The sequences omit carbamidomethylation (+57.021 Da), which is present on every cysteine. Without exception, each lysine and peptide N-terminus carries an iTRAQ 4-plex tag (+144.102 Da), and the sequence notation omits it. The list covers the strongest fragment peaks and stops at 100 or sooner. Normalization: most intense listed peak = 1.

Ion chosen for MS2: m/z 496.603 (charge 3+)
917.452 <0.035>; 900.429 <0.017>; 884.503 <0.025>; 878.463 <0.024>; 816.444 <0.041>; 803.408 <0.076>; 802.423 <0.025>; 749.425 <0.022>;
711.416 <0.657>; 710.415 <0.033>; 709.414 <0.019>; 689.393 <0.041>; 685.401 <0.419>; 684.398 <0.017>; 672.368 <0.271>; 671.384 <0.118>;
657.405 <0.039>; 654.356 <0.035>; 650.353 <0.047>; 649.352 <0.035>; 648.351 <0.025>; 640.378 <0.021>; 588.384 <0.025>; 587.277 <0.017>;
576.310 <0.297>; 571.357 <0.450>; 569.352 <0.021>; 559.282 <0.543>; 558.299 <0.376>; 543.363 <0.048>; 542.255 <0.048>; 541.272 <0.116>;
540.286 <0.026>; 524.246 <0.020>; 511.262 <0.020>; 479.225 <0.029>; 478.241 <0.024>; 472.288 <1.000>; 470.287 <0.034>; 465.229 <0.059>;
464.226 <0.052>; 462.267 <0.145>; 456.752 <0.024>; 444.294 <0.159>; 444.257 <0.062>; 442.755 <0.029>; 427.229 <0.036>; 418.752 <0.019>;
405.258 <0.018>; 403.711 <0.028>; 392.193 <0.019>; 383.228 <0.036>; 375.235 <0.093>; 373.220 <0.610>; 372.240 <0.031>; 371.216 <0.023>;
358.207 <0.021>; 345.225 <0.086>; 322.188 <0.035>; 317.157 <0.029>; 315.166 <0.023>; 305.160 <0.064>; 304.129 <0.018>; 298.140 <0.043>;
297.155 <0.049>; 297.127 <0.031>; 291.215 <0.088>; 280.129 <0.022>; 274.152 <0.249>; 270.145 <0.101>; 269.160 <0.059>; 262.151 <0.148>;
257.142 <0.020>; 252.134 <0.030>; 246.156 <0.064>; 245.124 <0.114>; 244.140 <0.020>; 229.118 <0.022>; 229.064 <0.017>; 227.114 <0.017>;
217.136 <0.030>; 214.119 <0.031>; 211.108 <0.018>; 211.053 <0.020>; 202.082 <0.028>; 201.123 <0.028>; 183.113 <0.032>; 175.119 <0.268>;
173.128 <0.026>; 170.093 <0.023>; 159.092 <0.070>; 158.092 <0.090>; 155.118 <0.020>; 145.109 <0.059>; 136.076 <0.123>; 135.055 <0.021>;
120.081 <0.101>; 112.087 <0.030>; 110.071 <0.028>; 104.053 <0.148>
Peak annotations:
mz,ion
104.053,imm. M
112.087,imm. R-NH3
145.109,cleaved tag
158.092,y1-NH3
173.128,internal-SL-CO
175.119,y1
183.113,internal-LN[Ammonia-loss]-CO
201.123,internal-SL
211.108,internal-LN[Ammonia-loss]
214.119,internal-VN
244.140,y2-H2O
245.124,y2-NH3
246.156,a1
262.151,y2
274.152,b1
280.129,internal-LN[Ammonia-loss]S-H2O
298.140,internal-LN[Ammonia-loss]S
345.225,a2
358.207,y3-NH3
373.220,b2
375.235,y3
444.257,y4-H2O
444.294,a3
462.267,y4
472.288,b3
541.272,y5-H2O
542.255,y5-NH3
543.363,a4
558.299,y10^2
559.282,y5
571.357,b4
654.356,y6-H2O
657.405,a5
672.368,y6
685.401,b5
803.408,y7
816.444,b6
900.429,y8-NH3
917.452,y8
Call: EVVVNMLN[Ammonia-loss]SLSR
Match confidence: 75%
Precursor neutral mass: 1486.787 Da

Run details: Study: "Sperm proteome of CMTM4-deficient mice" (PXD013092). Sample: Mus musculus. Conditions of this sample: material: sperm; itraq mix: Cmtm4 knockout and wild type. The enzyme used for digestion was trypsin. Data were collected on Q Exactive.